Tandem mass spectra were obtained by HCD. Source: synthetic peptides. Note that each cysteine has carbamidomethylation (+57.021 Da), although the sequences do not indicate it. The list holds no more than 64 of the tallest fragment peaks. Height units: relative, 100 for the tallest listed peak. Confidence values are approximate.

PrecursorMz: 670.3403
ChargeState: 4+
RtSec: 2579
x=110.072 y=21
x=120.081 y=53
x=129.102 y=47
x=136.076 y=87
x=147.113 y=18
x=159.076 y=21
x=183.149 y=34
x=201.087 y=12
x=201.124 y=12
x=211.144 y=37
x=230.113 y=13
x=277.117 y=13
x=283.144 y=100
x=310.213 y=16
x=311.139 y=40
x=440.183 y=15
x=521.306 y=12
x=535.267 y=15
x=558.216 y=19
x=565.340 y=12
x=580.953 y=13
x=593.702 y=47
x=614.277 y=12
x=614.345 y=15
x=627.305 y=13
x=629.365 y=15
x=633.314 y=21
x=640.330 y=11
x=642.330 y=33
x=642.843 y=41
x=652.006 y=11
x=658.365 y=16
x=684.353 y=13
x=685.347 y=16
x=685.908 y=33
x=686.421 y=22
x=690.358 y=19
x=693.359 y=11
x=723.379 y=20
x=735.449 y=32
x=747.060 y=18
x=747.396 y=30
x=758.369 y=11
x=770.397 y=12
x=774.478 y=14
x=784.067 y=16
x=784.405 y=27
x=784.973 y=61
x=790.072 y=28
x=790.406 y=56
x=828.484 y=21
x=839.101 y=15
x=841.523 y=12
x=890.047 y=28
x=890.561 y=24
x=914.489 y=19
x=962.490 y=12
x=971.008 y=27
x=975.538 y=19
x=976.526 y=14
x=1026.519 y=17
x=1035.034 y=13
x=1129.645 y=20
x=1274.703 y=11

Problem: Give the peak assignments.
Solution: {"Imm-H": 110.072, "Imm-F": 120.081, "y1-H2O": 129.102, "Imm-Y": 136.076, "y1": 147.113, "a2": 283.144, "b2": 311.139, "b3": 440.183, "y4": 521.306, "y5": 658.365, "y18^3+": 690.358, "y12-NH3^2+": 693.359, "y19^3+": 723.379, "y20^3+": 747.060, "y20^3+ isotope": 747.396, "y13^2+": 770.397, "y21^3+": 790.072, "y21^3+ isotope": 790.406, "y7": 828.484, "y22^3+": 839.101, "y17-NH3^2+": 962.490, "y17^2+": 971.008, "y8": 975.538, "y18-NH3^2+": 1026.519, "y18^2+": 1035.034, "y11": 1274.703}

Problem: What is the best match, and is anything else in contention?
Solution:
* YFEAVQGSKEHQGELFGIHNLFK: 99%

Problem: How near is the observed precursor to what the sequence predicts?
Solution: The calculated value is m/z 670.3395, and the resulting error is +1.2 ppm.